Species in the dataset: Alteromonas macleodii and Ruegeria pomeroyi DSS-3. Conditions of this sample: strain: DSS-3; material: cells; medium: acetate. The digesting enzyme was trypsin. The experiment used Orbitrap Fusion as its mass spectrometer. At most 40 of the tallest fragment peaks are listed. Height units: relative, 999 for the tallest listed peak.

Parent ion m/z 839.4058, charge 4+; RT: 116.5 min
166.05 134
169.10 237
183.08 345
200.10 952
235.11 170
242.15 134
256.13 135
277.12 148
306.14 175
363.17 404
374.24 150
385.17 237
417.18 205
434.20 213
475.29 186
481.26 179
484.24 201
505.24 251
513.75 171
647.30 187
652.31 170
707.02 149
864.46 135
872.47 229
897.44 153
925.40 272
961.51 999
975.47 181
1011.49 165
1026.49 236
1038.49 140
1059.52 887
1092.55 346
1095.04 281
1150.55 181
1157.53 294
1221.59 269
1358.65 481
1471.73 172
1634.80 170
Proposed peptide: AQYAAFESGLQAPASEVYLHEMPGGQFTNLK
Conf.: firm, 99%
Modifications: none
Elemental formula: C151H224N38O47S
Calculated mass: 3353.6027 Da
Mass error: -2.6 ppm
Cleavages seen: 19 of 30
Species: Ruegeria pomeroyi
Measured neutral mass: 3353.594 Da
Order taken from the database: A1-Q2, E7-G9, P13-A14, S15-V17, G24-F27, N29-K31
Peak annotations:
  169.10 internal AP
  183.08 b2-NH3+
  200.10 b2+
  235.11 internal YA
  242.15 internal LQ
  256.13 internal PAS
  277.12 internal FE
  306.14 internal YAA
  363.17 b3+
  374.24 y3+
  385.17 internal PASE
  417.18 b4-NH3+
  434.20 b4+
  475.29 y4+
  481.26 y9++
  484.24 internal PASEV
  505.24 b5+
  647.30 internal PASEVY
  652.31 b6+
  864.46 y8+
  925.40 b9+
  961.51 y9+
  975.47 y17++
  1038.49 b10+
  1059.52 y19++
  1092.55 y10+
  1095.04 y20++
  1150.55 y21-NH3++
  1221.59 y11+
  1358.65 y12+
  1471.73 y13+
  1634.80 y14+